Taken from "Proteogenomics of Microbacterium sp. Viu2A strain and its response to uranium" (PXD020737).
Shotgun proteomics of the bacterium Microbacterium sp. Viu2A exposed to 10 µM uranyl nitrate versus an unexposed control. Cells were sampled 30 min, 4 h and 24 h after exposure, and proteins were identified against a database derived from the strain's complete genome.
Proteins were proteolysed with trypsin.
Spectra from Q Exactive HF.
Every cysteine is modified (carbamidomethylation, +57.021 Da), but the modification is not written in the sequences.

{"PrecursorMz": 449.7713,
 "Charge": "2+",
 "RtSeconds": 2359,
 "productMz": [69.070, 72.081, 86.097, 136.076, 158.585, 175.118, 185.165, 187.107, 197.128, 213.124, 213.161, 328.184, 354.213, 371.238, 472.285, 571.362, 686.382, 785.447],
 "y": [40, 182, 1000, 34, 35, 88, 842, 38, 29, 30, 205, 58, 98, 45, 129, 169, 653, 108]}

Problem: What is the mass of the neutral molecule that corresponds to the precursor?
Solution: With 1.00728 as the proton mass, (m/z − 1.00728) × 2 = 897.528 Da.

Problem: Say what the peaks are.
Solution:
86.097,imm. L/I
185.165,a2
686.382,y6
213.161,b2
72.081,imm. V
472.285,y4
785.447,y7
354.213,y3-NH3
175.118,y1
328.184,b3
371.238,y3
197.128,int PV

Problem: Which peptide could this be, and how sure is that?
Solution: IVDVTPVR
Conf.: high, 99%

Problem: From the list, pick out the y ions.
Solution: y1, y3, y4, y6 and y7.

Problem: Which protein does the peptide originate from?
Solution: Aspartokinase (RSA3_12720, A0A147F5G4, Microbacterium testaceum), residues 113 to 120; number of other genes with the same peptide: 4.

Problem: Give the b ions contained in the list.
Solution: b2 and b3.